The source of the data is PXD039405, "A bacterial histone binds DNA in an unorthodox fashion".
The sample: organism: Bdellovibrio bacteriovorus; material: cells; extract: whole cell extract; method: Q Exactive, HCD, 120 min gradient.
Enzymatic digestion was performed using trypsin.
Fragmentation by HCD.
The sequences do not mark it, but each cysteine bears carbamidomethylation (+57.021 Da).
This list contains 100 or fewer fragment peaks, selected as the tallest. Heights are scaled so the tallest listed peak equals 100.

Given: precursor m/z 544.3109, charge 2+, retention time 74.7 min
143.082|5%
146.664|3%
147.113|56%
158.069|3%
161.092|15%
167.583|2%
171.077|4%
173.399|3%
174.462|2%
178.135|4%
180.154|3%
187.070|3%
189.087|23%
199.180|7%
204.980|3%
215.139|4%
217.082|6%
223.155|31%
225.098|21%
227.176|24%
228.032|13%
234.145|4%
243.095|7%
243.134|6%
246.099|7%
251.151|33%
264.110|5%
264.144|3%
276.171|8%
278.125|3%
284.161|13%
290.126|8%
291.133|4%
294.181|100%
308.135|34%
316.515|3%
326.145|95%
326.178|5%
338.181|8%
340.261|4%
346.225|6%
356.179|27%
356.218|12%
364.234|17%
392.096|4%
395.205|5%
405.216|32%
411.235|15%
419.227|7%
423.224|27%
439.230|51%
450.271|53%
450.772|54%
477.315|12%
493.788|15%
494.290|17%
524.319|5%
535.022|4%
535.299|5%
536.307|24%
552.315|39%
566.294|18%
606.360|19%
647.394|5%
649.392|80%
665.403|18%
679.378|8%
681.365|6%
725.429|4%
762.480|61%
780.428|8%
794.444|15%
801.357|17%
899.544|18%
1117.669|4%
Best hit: TSHILIEFK (confidence 0.99)
Error: -0.1 ppm | Cleavages seen: 8 of 8 | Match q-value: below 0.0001
Peak annotations:
147.113 y1
294.181 y2
423.224 y3
536.307 y4
649.392 y5
762.480 y6
899.544 y7
450.271 y7(2+)
493.788 y8(2+)
189.087 b2
326.145 b3
439.230 b4
552.315 b5
665.403 b6
794.444 b7
276.171 y2-H2O
405.216 y3-H2O
171.077 b2-H2O
308.135 b3-H2O
647.394 b6-H2O
161.092 a2
411.235 a4
524.319 a5
199.180 int IL-CO
215.139 int IE-CO
223.155 int HI-CO
225.098 int SH
227.176 int IL
243.134 int IE
251.151 int HI
338.181 int SHI
340.261 int ILI
356.218 int LIE
364.234 int HIL
450.772 y7(2+) 13C
494.290 y8(2+) 13C